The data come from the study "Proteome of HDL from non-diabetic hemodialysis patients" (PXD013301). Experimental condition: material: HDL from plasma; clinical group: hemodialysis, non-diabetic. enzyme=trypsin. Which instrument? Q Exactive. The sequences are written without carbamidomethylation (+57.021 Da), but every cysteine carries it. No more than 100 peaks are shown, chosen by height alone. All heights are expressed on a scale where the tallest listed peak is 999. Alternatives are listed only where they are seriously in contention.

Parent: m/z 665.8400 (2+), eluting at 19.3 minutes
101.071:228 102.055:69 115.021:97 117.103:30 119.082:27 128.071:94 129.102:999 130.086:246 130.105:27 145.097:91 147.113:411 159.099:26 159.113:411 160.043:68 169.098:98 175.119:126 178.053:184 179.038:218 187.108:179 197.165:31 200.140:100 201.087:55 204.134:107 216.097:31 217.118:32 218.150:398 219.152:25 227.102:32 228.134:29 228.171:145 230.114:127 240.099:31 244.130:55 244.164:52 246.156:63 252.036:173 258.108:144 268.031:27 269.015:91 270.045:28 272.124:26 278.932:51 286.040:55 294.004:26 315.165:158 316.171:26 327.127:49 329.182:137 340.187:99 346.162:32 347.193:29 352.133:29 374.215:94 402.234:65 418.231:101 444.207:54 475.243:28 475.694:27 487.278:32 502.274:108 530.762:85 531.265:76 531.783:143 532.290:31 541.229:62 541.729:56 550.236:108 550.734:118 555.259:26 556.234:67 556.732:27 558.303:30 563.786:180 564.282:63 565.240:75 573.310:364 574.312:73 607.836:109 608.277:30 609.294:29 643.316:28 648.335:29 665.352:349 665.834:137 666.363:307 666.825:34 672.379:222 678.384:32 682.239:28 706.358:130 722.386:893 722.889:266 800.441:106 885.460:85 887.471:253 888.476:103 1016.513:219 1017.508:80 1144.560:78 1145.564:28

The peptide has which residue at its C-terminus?
R, that is, arginine.

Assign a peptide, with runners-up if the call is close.
SVQESQVAQQAR, probability 0.99

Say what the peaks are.
  159.113 a2
  573.310 y5
  887.471 y8
  101.071 imm(Q)
  672.379 y6
  1016.513 y9
  563.786 y10-H2O²⁺
  187.108 b2
  315.165 b3
  175.119 y1
  502.274 y4
  800.441 y7
  888.476 y8+i
  169.098 b2-H2O
  374.215 y3
  1017.508 y9+i
  1144.560 y10
  574.312 y5+i
  102.055 imm(E)
  246.156 y2
  444.207 b4
  1145.564 y10+i
  316.171 b3+i

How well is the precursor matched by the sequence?
The mass error is +1.3 ppm, as the calculated m/z is 665.8391.

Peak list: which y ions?
y1, y2, y3, y4, y5, y6, y7, y8, y9 and y10.